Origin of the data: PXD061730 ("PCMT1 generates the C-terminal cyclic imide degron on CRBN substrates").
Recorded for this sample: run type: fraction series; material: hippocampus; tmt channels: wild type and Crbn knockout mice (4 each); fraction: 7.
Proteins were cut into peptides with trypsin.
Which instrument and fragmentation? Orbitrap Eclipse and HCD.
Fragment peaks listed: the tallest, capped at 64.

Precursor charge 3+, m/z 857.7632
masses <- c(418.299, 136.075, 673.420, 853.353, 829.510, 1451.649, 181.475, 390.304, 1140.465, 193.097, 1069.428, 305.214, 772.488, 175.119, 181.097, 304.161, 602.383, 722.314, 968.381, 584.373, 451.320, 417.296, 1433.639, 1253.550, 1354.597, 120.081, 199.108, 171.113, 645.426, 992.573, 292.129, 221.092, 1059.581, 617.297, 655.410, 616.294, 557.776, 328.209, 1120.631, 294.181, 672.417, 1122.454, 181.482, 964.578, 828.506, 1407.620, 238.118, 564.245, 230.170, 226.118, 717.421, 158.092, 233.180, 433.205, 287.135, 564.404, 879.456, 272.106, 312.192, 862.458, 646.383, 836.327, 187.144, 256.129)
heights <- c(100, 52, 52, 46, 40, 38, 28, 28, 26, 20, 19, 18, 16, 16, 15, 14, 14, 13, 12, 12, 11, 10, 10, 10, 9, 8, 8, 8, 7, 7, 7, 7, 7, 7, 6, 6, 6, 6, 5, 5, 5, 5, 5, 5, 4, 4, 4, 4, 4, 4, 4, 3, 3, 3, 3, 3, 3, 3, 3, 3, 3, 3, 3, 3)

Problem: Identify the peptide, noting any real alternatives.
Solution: [TMTpro]-IPSAVGYQPTLATDMGTMQ[Deamidated]ER 99%

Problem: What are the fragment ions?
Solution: b1 (418.299); immonium Y (136.075); b4 (673.420); y7 (853.353); b6 (829.510); y13 (1451.649); a1 (390.304); y10 (1140.465); internal GY-28 (193.097); y9 (1069.428); tag ion (305.214); b5 (772.488); y1 (175.119); internal PT-18 (181.097); y2 (304.161); b3 (602.383); y6 (722.314); y8 (968.381); b3-18 (584.373); y13-18 (1433.639); y11 (1253.550); y12 (1354.597); internal PT (199.108); internal AV (171.113); a4 (645.426); b7 (992.573); internal YQ (292.129); internal GY (221.092); b4-18 (655.410); b8 (1120.631); internal PTL-18 (294.181); y10-18 (1122.454); a7 (964.578); internal PSA-18 (238.118); y4 (564.245); internal QP (226.118); y1-17 (158.092); y3 (433.205); y2-17 (287.135); internal PTL (312.192); y7-17 (836.327); internal PSA (256.129)

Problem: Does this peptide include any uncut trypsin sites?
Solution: No missed sites.

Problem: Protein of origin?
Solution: ATP synthase F(1) complex subunit beta, mitochondrial (ATP5F1B, P06576, Homo sapiens), residues 325 to 345 (other genes whose proteins hold it: 1).